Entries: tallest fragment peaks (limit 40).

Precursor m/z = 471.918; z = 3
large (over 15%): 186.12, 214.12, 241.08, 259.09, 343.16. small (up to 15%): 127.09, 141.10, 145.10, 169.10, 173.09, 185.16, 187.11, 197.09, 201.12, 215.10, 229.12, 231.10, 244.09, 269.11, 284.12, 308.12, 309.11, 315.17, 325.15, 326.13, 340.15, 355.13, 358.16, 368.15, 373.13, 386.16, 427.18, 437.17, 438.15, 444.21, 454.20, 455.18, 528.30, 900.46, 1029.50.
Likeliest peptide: ATLVEGDTVMHLK
Confidence in the match: 90%
Mods: none | Chemical formula: C61H104N16O20S | Monoisotopic mass: 1412.7334 Da | Matched intensity: 3% | Backbone bonds with an ion: 4 of 12 | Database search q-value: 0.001 | Observed mass: 1412.732 Da | Order taken from the database: A1-T2, L3-V4, G6-V9, M10-K13
Assignments: y9 (1029.50) | y8 (900.46) | y4 (528.30) | b2 (173.09) | a2 (145.10)

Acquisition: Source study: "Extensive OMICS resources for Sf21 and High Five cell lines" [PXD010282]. Species listed for the study: Spodoptera frugiperda and Trichoplusia ni. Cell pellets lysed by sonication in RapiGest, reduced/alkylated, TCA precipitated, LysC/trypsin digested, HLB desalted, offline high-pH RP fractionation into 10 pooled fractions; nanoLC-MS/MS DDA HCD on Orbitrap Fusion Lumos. The sample: strain: High Five; material: cells; extract: tryptic peptides, high pH reversed-phase prefractionated; method: MaxQuant Andromeda peak list, HCD FTMS. The proteins had been digested by trypsin. Processing: isotope clusters collapsed and converted to charge 1; other peaks left as measured.